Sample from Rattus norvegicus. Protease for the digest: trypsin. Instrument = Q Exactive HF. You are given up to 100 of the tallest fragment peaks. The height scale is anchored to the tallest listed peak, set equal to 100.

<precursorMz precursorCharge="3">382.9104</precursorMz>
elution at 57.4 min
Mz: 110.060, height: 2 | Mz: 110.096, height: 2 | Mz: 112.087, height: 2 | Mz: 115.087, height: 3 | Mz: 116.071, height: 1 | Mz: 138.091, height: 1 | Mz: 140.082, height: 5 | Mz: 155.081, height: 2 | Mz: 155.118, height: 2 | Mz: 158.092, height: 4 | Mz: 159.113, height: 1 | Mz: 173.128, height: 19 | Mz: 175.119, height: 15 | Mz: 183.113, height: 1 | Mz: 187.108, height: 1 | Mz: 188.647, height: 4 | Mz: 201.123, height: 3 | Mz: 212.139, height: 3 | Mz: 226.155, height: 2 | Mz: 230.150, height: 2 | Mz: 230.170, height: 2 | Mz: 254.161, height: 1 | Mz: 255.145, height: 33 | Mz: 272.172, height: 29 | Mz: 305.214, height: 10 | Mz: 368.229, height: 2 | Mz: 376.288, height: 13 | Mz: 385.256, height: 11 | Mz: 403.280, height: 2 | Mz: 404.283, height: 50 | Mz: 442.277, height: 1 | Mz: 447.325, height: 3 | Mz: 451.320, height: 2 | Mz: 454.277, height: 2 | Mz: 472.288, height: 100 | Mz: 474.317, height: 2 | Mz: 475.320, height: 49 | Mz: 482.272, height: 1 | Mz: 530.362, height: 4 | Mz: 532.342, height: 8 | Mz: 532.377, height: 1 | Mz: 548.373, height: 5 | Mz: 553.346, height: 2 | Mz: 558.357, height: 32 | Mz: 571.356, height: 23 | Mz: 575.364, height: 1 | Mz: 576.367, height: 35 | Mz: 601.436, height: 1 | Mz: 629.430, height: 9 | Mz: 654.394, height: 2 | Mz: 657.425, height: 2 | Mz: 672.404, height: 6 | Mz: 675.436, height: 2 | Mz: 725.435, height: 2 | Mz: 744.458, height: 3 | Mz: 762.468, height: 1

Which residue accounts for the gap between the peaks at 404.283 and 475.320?
Observed 71.037, residue mass 71.037, matched to alanine (A).

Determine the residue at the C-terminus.
R = arginine.

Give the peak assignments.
[(175.119, "y1 +R"), (272.172, "y2 +P"), (385.256, "y3 +L"), (472.288, "y4 +S"), (571.356, "y5 +V"), (672.404, "y6 +T"), (404.283, "b1 +(tmtpro)-V"), (475.320, "b2 +A"), (576.367, "b3 +T"), (675.436, "b4 +V"), (762.468, "b5 +S"), (158.092, "y1-NH3"), (254.161, "y2-H2O"), (255.145, "y2-NH3"), (368.229, "y3-NH3"), (454.277, "y4-H2O"), (553.346, "y5-H2O"), (654.394, "y6-H2O"), (725.435, "y7-H2O"), (558.357, "b3-H2O"), (657.425, "b4-H2O"), (744.458, "b5-H2O"), (376.288, "a1"), (447.325, "a2"), (548.373, "a3"), (159.113, "internal-VS-CO"), (173.128, "internal-TV-CO"), (183.113, "internal-TV-H2O"), (187.108, "internal-VS"), (201.123, "internal-TV"), (112.087, "imm. R-NH3"), (305.214, "intact tag")]

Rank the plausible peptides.
(tmtpro)-VATVSLPR
Match confidence: high
Not ruled out: none in contention

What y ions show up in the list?
y1, y2, y3, y4, y5 and y6.

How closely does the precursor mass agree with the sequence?
Computed m/z 382.9104, giving +0.1 ppm error.

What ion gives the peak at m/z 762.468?
The identity of the m/z 762.468 peak is b5: the first 5 residues (VATVS), charge 1+.